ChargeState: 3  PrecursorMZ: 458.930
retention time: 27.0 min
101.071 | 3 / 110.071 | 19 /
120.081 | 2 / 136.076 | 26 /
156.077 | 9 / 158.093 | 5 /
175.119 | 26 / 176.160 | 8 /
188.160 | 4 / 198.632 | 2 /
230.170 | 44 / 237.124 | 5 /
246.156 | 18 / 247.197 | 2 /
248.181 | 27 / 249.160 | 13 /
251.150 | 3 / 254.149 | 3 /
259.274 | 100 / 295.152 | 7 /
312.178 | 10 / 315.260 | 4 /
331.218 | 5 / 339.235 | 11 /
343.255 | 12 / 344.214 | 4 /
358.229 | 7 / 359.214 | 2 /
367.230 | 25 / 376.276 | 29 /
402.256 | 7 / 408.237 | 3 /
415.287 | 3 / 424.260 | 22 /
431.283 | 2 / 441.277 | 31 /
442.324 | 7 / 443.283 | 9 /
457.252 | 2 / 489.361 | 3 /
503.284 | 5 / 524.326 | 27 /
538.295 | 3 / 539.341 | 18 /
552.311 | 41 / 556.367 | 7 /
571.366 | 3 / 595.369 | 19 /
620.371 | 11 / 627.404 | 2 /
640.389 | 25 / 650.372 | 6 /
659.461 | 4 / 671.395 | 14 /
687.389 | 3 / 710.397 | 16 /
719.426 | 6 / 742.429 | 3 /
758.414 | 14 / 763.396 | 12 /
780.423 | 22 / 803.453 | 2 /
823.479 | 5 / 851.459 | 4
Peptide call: [TMT6plex]-HGQLDAVIHR
Certainty: 99%
Modified residues: a TMT 6/10/11-plex tag on the N-terminus; Chemical formula: C57[13C]4H100N19[15N]O16; Calculated mass: 1373.7731 Da; Intensity explained: 37%; Backbone bonds with an ion: 7 of 9; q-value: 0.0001; Protein: Acetyl-coenzyme A carboxylase carboxyl transferase subunit beta (accD, C0SP93); Protein positions: 256-265; Observed mass: 1373.768 Da
Fragment assignments: 230.170 whole tag; 552.311 b3; 524.326 y4; 175.119 y1; 367.230 b1; 780.423 b5; 595.369 y5; 110.071 imm H; 710.397 y6; 763.396 b5-NH3; 339.235 a1; 312.178 y2; 295.152 y2-NH3; 158.093 y1-NH3; 823.479 y7; 851.459 b6; 101.071 imm Q; 408.237 y3-NH3

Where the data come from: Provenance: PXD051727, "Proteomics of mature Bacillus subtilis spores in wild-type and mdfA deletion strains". The sample was prepared from Bacillus subtilis PY79. Conditions of this sample: strain: PY79; material: mature spores; extract: high pH reversed-phase peptide fraction; fraction: 3. Digestion protease: trypsin. Which instrument? Orbitrap Fusion.